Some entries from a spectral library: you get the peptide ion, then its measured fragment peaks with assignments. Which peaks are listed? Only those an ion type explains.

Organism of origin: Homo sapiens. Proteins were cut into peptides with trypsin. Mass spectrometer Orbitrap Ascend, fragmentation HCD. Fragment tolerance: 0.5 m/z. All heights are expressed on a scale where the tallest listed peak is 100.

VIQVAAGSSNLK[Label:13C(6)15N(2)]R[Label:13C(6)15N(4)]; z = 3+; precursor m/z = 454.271
ion 185.1: 100 y1
ion 213.1: 20 b2
ion 341.2: 17 b3 or y10+++
ion 361.7: 17 y6++
ion 390.1: 31 y7++
ion 425.7: 30 y8++
ion 461.3: 33 y9++
ion 548.3: 17 y4
ion 566.0: 63 y11-H2O++
ion 635.5: 36 y5
ion 722.6: 25 y6
ion 779.6: 78 y7
ion 850.6: 48 y8
ion 921.6: 77 y9
ion 1020.6: 14 y10
ID confidence: 0.99

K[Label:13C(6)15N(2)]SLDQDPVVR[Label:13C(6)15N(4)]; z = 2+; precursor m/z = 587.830
ion 185.1: 25 y1
ion 480.4: 100 y4
ion 481.3: 19 y4 M+1
ion 578.6: 34 precursor-H2O++
ion 580.4: 19 b5
ion 695.4: 45 b6
ion 838.5: 25 y7
ion 990.5: 34 b9
ion 1038.6: 47 y9
ID confidence: 0.99

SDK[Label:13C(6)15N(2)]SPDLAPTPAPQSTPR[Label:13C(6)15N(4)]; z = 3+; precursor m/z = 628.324
ion 185.0: 31 y1 or b2-H2O
ion 339.1: 20 b3
ion 348.1: 51 y6++
ion 470.4: 27 y4
ion 598.5: 24 y5
ion 695.5: 69 y6
ion 822.5: 44 b8
ion 863.5: 100 y8
ion 1043.6: 21 y10-H2O
ion 1061.6: 19 y10
ID confidence: 0.99

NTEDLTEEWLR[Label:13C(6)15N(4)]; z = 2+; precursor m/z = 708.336
ion 159.1: 21 imm. W
ion 185.1: 36 y1
ion 188.1: 41 a2
ion 216.2: 29 b2
ion 298.1: 22 y2
ion 484.3: 30 y3
ion 613.4: 40 y4
ion 742.5: 47 y5
ion 843.5: 97 y6
ion 956.6: 68 y7
ion 1071.6: 75 y8
ion 1200.7: 100 y9
ID confidence: 0.99

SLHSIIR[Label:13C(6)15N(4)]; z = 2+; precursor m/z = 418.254
ion 110.1: 53 imm. H
ion 167.0: 5 y1-H2O
ion 173.1: 41 a2
ion 185.1: 23 y1
ion 201.1: 6 b2
ion 280.2: 11 y2-H2O
ion 298.1: 6 y2
ion 309.2: 29 y5-H2O++
ion 318.1: 60 y5++
ion 320.2: 13 b3-H2O
ion 338.2: 12 b3
ion 411.3: 17 y3
ion 480.3: 6 y4-H2O
ion 498.4: 100 y4
ion 499.4: 5 y4 M+1
ion 617.4: 12 y5-H2O
ion 635.5: 65 y5
ID confidence: 0.99

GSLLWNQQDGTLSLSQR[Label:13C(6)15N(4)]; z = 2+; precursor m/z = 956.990
ion 185.0: 32 y1
ion 400.2: 33 y3
ion 513.3: 53 y4
ion 557.4: 46 b5
ion 600.4: 74 y5
ion 713.5: 61 y6
ion 828.4: 23 y14++
ion 871.5: 83 y8
ion 986.6: 98 y9
ion 1114.6: 58 y10
ion 1225.6: 26 y11-NH3
ion 1242.7: 88 y11
ion 1339.7: 30 y12-NH3
ion 1356.7: 100 y12
ion 1542.8: 81 y13
ion 1655.8: 26 y14
ID confidence: 0.99